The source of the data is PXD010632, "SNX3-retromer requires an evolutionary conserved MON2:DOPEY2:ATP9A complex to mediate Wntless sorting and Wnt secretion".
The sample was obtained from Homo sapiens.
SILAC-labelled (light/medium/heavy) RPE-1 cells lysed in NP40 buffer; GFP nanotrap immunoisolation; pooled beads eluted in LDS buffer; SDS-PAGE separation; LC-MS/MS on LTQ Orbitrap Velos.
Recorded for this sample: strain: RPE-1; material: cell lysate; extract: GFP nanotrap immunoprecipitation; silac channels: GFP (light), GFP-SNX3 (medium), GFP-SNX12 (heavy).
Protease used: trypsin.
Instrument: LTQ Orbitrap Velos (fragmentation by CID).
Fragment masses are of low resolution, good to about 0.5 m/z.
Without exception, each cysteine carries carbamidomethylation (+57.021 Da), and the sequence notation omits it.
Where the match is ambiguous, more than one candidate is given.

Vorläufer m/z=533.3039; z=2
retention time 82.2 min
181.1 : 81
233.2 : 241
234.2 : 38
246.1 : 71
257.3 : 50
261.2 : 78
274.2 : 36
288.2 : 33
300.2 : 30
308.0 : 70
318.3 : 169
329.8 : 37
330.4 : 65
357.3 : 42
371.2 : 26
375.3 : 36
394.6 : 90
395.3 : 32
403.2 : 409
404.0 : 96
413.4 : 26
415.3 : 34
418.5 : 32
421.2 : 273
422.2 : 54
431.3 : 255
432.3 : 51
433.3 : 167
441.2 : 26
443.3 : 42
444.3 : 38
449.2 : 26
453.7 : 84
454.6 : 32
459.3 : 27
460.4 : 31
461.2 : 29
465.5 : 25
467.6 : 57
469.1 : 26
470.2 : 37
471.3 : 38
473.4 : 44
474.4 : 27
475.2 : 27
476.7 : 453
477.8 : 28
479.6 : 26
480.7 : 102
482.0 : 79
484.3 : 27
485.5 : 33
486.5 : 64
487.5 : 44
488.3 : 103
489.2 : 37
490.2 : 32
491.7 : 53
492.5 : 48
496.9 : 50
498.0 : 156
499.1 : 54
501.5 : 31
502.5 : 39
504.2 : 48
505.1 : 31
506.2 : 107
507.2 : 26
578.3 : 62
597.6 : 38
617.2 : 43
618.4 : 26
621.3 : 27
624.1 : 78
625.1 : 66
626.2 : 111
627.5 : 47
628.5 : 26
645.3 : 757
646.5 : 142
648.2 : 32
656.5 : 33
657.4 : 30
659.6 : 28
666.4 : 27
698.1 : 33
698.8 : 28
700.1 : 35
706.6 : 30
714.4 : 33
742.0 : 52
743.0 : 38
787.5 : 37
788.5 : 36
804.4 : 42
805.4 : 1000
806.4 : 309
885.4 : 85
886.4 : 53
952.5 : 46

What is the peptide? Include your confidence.
LFCLTLHR(+6.02) - confident, 99%

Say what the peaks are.
805.4 -> y6; 645.3 -> y5; 476.7 -> y7(2+); 403.2 -> b3-H2O or y6(2+); 806.4 -> y6 M+1; 421.2 -> b3; 431.3 -> y3; 233.2 -> a2; 318.3 -> y2; 646.5 -> y5 M+1; 885.4 -> b7; 181.1 -> y1; 261.2 -> b2; 422.2 -> b3 M+1; 886.4 -> b7 M+1; 432.3 -> y3 M+1; 952.5 -> y7; 787.5 -> y6-H2O; 300.2 -> y2-H2O

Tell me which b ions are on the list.
b2, b3 and b7.

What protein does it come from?
Stalled ribosome sensor GCN1 (GCN1, Q92616), residues 53 to 60.

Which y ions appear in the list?
y1, y2, y3, y5, y6 and y7.